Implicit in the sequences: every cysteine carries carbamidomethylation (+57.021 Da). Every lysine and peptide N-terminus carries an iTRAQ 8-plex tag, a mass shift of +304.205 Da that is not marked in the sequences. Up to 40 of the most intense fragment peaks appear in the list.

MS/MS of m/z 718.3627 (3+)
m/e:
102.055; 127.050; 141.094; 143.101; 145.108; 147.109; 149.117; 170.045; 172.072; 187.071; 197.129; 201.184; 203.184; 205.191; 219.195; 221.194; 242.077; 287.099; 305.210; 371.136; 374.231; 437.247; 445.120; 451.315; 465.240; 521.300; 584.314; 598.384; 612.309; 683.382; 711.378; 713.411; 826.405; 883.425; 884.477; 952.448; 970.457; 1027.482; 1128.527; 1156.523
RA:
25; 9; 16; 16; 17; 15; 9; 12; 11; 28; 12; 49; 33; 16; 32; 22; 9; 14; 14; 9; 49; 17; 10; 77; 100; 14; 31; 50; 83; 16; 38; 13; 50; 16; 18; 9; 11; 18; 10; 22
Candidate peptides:
1) CFVDGSGEIGNDFK, confident
Elemental formula: C80[13C]14H145N23[15N]2O30S
Calculated monoisotopic mass: 2152.0720 Da
Intensity explained: 66%
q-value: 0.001
Source protein: Coxsackievirus and adenovirus receptor homolog (Cxadr, Q9R066)
Observed mass: 2152.066 Da
Stretches of unproven order: G10-N11
Ions assigned: 102.055 -> Imm-E; 172.072 -> internal-GN; 187.071 -> internal-GE; 287.099 -> internal-GND; 305.210 -> intact tag; 437.247 -> a(1)+; 451.315 -> y(1)+; 465.240 -> b(1)+; 584.314 -> a(2)+; 598.384 -> y(2)+; 612.309 -> b(2)+; 683.382 -> a(3)+; 711.378 -> b(3)+; 713.411 -> y(3)+; 826.405 -> b(4)+; 883.425 -> b(5)+; 884.477 -> y(5)+; 952.448 -> b(6)-H2O+; 970.457 -> b(6)+; 1027.482 -> b(7)+; 1128.527 -> a(8)+; 1156.523 -> b(8)+

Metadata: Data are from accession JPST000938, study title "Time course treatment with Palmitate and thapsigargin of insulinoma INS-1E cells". Origin (species): Rattus rattus. Experimental condition: material: INS-1E insulinoma cells; strain: INS-1E. Proteins were subjected to digestion with trypsin. Tandem mass spectra were obtained on LTQ Orbitrap Velos by means of HCD fragmentation.